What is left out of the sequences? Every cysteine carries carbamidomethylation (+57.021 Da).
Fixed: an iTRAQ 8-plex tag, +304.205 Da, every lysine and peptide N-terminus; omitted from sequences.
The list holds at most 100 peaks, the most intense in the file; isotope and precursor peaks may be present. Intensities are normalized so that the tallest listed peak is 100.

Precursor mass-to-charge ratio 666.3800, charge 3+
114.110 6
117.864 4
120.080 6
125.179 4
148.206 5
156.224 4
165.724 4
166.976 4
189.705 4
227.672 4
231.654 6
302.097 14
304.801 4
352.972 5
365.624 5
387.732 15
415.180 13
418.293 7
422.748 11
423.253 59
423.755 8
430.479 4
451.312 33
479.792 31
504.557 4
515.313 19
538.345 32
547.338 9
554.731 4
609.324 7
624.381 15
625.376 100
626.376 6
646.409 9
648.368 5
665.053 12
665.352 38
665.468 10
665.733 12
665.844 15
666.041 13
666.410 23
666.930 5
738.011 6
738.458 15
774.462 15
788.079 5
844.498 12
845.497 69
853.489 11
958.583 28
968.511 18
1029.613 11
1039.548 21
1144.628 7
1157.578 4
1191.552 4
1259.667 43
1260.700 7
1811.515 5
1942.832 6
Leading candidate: LEVQAIADDISSK (confidence 99%)
Modifications: only the fixed ones | Molecular formula: C73[13C]14H149N21[15N]2O29 | Calculated mass: 1996.1302 Da | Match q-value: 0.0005 | Protein match: Cytochrome b6 (petB, A0T0B8) | Observed mass: 1996.118 Da
Peaks accounted for: y3 625.38, b5 845.50, b9 1259.67, y1 451.31, y2 538.35, b6 958.58, y7 1039.55, y6 968.51, b4 774.46, y4 738.46, internal ADD 302.10, internal IADD 415.18, y5 853.49, b7 1029.61, b2 547.34, b3 646.41, b8 1144.63, b1 418.29, y3 M+1 626.38, reporter ion 114.11

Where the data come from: The sample comes from Phaeodactylum tricornutum. Conditions of this sample: material: cells. Peptides were produced with trypsin as the protease. Run on LTQ Orbitrap Velos.